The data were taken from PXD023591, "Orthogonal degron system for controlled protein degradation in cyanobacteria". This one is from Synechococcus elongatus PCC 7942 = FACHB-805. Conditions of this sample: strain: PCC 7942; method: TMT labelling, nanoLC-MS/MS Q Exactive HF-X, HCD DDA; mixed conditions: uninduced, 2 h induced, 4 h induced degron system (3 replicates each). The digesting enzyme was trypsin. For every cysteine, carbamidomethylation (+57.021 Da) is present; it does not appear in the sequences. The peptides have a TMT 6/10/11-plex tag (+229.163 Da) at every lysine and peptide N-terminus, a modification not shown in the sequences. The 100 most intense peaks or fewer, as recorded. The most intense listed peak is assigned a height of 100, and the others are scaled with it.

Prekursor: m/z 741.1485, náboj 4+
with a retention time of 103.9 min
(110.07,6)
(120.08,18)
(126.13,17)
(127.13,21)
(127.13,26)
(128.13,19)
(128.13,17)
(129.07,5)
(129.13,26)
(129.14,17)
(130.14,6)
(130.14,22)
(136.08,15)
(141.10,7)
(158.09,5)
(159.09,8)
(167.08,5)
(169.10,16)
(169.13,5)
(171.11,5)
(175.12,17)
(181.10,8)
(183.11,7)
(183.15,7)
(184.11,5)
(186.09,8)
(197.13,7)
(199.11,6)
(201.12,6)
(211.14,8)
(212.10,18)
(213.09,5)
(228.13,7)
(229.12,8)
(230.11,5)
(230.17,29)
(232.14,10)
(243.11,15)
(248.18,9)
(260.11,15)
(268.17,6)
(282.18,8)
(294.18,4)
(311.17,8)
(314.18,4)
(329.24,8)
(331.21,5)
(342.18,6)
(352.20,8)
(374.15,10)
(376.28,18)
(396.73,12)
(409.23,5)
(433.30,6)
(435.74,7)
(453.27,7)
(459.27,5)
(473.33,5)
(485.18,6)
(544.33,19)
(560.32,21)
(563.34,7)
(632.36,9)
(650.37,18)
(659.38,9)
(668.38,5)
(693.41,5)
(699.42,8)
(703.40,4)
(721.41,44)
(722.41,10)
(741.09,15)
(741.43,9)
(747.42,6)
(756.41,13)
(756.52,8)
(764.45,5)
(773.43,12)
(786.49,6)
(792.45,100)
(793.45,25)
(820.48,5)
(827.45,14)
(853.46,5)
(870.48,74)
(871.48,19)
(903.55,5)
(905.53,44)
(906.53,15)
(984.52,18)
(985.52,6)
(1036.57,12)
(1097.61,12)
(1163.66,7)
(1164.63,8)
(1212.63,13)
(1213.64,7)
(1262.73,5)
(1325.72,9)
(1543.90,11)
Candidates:
#1 VSFSAAIMQMGGQVLDLNPNVTQVGR 99%
PTMs: only the fixed ones
Elemental formula: C125[13C]4H214N35[15N]O39S2
Intensity explained: 74%
Cleavages seen: 20 of 25
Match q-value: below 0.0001
From protein: Ornithine carbamoyltransferase (argF, Q935Y4)
Protein's organism: Synechococcus elongatus
Stretches of unproven order: S2-F3, M10-V14
Interpreted peaks: 120.08 Imm-F; 126.13 reporter; 127.13 reporter; 127.13 reporter; 128.13 reporter; 128.13 reporter; 129.13 reporter; 129.14 reporter; 130.14 reporter; 130.14 reporter; 158.09 y1-NH3; 175.12 y1; 183.11 VT-H2O internal; 184.11 NP-CO internal; 186.09 GQ internal; 201.12 VT internal; 212.10 NP internal; 228.13 QV internal; 229.12 LD internal; 230.11 TQ internal; 230.17 whole tag; 232.14 y2; 243.11 GGQ internal; 260.11 MQ internal; 311.17 PNV internal; 314.18 y3-NH3; 329.24 b1; 331.21 y3; 342.18 GGQV internal; 374.15 QMGG internal; 435.74 y8++; 459.27 y4; 560.32 y5; 563.34 b3; 632.36 b4-H2O; 650.37 b4; 659.38 y6; 693.41 a5; 703.40 b5-H2O; 721.41 b5; 722.41 b5 isotope; 756.41 y7-NH3; 764.45 a6; 773.43 y7; 792.45 b6; 793.45 b6 isotope; 853.46 y8-NH3; 870.48 y8; 871.48 y8 isotope; 905.53 b7; 906.53 b7 isotope; 984.52 y9; 985.52 y9 isotope; 1036.57 b8; 1097.61 y10; 1164.63 b9; 1212.63 y11; 1213.64 y11 isotope; 1325.72 y12
Apparently also in the isolation window: TVNPDAPALPTLPLAVETIQGLLPHR (4+), giving 409.23 y3; 544.33 b3; 820.48 y7; 827.45 b6; 1163.66 y10; 1262.73 y11; 1543.90 y14